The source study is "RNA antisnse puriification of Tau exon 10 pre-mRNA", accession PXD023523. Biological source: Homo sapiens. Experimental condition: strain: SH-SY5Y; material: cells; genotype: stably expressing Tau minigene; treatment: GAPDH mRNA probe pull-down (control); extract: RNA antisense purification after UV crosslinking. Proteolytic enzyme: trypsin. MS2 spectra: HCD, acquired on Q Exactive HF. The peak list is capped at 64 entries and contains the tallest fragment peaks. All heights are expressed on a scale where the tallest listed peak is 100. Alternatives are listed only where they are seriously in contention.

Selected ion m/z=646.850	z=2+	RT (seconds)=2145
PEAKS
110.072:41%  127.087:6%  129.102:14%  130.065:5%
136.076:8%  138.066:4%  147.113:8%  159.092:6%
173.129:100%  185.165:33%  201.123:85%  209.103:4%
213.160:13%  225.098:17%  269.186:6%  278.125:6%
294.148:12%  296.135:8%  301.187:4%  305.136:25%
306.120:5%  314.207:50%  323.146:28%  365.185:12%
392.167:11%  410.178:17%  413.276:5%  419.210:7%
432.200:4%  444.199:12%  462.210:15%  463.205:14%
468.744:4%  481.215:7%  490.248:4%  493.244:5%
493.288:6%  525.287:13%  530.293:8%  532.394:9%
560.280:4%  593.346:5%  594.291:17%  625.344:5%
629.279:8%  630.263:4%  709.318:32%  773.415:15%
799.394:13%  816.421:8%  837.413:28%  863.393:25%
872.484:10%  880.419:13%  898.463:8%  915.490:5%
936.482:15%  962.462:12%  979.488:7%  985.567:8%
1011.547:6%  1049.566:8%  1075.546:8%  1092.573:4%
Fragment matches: {"y1-H2O": 129.10, "y1": 147.11, "a2": 173.13, "int LV-CO": 185.17, "b2": 201.12, "int LV": 213.16, "y2": 294.15, "y3-CH4SO": 301.19, "b3": 314.21, "y3": 365.19, "b4": 413.28, "y7-NH3++": 432.20, "y8++": 490.25, "y4": 493.24, "y5-CH4SO": 530.29, "y5": 594.29, "y6": 709.32, "y7-CH4SO": 816.42, "y7-NH3": 863.39, "y7": 880.42, "y8-CH4SO": 915.49, "y8-NH3": 962.46, "y8": 979.49, "y9-NH3": 1075.55, "y9": 1092.57}
Leading candidate: SILVK(carb)DTQAM(ox)K 90%
Elemental formula: C54H97N15O19S
Calculated mass: 1291.6806 Da
Explained intensity: 54%
Backbone bonds with an ion: 9 of 10
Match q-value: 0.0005
Precursor neutral mass: 1291.685 Da